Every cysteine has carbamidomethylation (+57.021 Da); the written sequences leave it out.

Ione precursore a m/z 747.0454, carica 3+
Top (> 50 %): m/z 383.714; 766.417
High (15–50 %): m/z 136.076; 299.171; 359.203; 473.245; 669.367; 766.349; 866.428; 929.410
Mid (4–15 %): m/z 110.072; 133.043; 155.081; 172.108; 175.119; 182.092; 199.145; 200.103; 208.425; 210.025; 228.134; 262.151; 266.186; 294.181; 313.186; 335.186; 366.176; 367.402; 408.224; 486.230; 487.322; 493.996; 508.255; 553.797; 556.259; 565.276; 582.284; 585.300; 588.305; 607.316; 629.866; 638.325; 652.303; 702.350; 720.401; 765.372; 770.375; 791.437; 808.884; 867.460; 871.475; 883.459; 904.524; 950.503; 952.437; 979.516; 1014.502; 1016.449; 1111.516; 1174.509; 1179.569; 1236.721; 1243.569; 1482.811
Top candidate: QAVVNSGNLLNDM(ox)TPPVNPSR
Est. probability: 99%
Molecular formula: C93H155N29O33S
Cleavages seen: 13 of 20
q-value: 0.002
Precursor neutral mass: 2238.114 Da
Residues the ladder does not order: Q1-A2, V4-N8, N11-D12, P16-V17
Ions assigned: 175.119 [y1]; 262.151 [y2]; 359.203 [y3]; 473.245 [y4]; 669.367 [y6]; 335.186 [y6^2]; 766.417 [y7]; 383.714 [y7^2]; 867.460 [y8]; 1014.502 [y9]; 1243.569 [y11]; 200.103 [b2]; 299.171 [b3]; 770.375 [b8]; 883.459 [b9]; 950.503 [y9-CH4SO]; 1111.516 [y10-H2O]; 556.259 [y10-H2O^2]; 1179.569 [y11-CH4SO]; 182.092 [b2-H2O]; 582.284 [b6-NH3]; 638.325 [b7-H2O]; 866.428 [b9-NH3]; 979.516 [b10-NH3]; 172.108 [a2]; 199.145 [int(VV)]; 228.134 [int(NL)]; 294.181 [int(PPV)]; 313.186 [int(VVN)]; 408.224 [int(PPVN)]

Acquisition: Organism(s): Sus scrofa domesticus. Native AMPA receptor complexes were purified from pig cerebellar synaptosomes with a GluA4-selective nanobody and analysed by label-free semi-quantitative proteomics to define core subunit and auxiliary subunit (TARP) composition. Triplicate purifications compared digitonin solubilisation, solubilisation with LMNG, and digitonin solubilisation after immunodepletion of GluA2. Recorded for this sample: material: cerebellar synaptosome AMPA receptor complexes; treatment: GluA4 nanobody (Nb74) pull-down. Digestion: trypsin. The fragmentation method was HCD, and the measurements were made on Q Exactive Plus.